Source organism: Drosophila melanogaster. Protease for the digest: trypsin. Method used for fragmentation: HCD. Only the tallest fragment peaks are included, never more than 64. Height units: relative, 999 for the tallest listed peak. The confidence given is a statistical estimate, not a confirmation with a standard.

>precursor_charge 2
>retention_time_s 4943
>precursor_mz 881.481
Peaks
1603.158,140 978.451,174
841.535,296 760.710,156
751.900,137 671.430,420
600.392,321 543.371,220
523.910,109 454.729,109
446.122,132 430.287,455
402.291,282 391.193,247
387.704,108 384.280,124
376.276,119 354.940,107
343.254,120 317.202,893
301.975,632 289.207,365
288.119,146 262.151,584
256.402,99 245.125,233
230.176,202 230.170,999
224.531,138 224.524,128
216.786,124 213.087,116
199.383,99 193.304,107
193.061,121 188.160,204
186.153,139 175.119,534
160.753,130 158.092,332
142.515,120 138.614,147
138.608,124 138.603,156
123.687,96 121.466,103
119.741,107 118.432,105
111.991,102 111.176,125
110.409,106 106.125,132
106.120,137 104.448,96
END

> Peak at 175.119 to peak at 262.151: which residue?
Subtraction gives 87.032, which matches the residue mass of serine (S) (87.032).

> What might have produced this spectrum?
(+229.16)-SLLGALGVGSSAEESR (prob. 99%)

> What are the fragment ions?
158.092,y(1)-NH3
175.119,y(1)
230.170,whole tag
245.125,y(2)-NH3
262.151,y(2)
288.119,internal SAE
289.207,a(1)
317.202,b(1)
391.193,y(3)
402.291,a(2)
430.287,b(2)
543.371,b(3)
600.392,b(4)
671.430,b(5)
841.535,b(7)
978.451,y(10)

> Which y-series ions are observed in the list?
y1, y2, y3 and y10.